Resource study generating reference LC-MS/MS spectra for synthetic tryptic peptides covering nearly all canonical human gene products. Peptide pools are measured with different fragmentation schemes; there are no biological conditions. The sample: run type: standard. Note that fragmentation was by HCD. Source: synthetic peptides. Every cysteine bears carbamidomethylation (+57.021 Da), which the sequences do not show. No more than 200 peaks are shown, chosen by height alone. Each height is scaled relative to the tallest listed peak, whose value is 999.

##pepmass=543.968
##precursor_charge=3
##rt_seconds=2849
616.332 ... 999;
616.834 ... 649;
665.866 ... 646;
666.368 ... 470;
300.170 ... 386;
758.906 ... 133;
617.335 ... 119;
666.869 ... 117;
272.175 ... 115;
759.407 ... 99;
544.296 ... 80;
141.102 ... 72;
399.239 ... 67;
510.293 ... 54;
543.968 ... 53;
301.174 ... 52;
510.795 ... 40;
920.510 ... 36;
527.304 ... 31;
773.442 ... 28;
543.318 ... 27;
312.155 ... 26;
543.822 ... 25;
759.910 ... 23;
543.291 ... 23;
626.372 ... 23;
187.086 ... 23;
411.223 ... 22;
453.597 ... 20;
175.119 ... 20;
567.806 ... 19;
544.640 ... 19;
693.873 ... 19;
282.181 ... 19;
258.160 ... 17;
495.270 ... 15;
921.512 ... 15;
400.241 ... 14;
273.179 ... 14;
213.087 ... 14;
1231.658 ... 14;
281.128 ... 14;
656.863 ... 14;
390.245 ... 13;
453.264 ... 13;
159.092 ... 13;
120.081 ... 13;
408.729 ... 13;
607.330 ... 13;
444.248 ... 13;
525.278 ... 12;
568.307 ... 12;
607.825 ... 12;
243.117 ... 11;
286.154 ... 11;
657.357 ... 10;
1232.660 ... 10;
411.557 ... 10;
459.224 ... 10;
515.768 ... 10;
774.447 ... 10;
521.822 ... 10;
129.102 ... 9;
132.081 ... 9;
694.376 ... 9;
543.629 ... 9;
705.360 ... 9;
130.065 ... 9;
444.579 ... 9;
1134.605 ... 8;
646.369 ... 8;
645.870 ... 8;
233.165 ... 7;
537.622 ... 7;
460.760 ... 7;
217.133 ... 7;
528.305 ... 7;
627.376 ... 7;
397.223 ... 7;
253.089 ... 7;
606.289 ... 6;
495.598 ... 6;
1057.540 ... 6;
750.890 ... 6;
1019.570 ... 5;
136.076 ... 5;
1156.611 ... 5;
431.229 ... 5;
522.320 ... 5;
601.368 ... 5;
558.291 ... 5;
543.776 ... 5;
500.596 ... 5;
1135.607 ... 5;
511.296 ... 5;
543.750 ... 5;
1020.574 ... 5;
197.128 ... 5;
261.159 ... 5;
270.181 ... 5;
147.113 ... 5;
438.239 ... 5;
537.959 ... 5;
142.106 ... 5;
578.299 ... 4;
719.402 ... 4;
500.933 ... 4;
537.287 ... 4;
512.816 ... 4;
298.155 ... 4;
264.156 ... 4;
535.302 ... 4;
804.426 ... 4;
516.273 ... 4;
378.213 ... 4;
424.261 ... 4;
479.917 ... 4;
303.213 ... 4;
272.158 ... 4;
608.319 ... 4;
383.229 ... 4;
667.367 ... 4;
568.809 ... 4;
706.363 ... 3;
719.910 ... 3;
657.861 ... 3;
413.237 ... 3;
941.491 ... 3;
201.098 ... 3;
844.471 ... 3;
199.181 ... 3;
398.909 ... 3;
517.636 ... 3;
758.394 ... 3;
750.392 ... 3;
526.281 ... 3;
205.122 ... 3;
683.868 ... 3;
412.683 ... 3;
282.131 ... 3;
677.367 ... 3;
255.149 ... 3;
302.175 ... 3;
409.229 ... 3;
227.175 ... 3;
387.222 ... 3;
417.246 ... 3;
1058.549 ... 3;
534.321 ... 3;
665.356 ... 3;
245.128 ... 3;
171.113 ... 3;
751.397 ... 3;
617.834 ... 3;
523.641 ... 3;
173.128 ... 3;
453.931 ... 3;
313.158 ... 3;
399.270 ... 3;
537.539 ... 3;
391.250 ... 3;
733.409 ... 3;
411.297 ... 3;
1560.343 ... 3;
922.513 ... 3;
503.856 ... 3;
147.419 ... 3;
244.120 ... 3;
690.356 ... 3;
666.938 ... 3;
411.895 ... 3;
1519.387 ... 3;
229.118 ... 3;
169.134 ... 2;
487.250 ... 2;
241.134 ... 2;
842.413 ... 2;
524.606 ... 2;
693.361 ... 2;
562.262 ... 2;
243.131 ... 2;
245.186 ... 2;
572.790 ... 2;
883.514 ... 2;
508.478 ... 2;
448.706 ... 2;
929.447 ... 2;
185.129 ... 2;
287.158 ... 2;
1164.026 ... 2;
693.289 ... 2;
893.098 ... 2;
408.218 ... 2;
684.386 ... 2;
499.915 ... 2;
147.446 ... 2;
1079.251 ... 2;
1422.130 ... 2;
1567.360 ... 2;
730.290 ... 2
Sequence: IWVPDVFFVHSKR [very strong]
Formula: C80H116N20O17 | Theoretical neutral mass: 1628.8827 Da | Bond coverage: 12 of 12 | Observed mass: 1628.882 Da | Residues whose order the peaks leave open: none
Assignments: y1 175.119, y2 303.213, y3 390.245, y4 527.304, y4^2+ 264.156, y5 626.372, y6 773.442, y6^2+ 387.222, y7 920.510, y7^2+ 460.760, y8 1019.570, y8^2+ 510.293, y9 1134.605, y9^2+ 567.806, y10 1231.658, y10^2+ 616.332, y10^3+ 411.223, y11^2+ 665.866, y11^3+ 444.248, y12^2+ 758.906, b2 300.170, b3 399.239, y4-H2O^2+ 255.149, y10-H2O^2+ 607.330, y11-H2O^2+ 656.863, y12-NH3^2+ 750.392, a2 272.175, p^3+ 543.968, int VP-CO 169.134, int VP 197.128, int PD 213.087, int WV-CO 258.160, int WV 286.154, int VPD 312.155, int PDVF 459.224, int PDVFF 606.289, int PDVFFV 705.360, immonium F 120.081, immonium W 159.092, a2 isotope 273.179, int WV isotope 287.158, b2 isotope 301.174, b2 2nd isotope 302.175, int VPD isotope 313.158, y3 isotope 391.250, b3 isotope 400.241, y10^3+ isotope 411.557, y10^3+ 2nd isotope 411.895, y11^3+ isotope 444.579, y8^2+ isotope 510.795, y8^2+ 2nd isotope 511.296, y4 isotope 528.305, y9^2+ isotope 568.307, y9^2+ 2nd isotope 568.809, y10^2+ isotope 616.834, y10^2+ 2nd isotope 617.335, y10^2+ 3rd isotope 617.834, y5 isotope 627.376, y11^2+ isotope 666.368, y11^2+ 2nd isotope 666.869, y11^2+ 3rd isotope 667.367, int PDVFFV isotope 706.363, y12^2+ isotope 759.407, y12^2+ 2nd isotope 759.910, y6 isotope 774.447, y7 isotope 921.512, y7 2nd isotope 922.513, y8 isotope 1020.574, y9 isotope 1135.607, y10 isotope 1232.660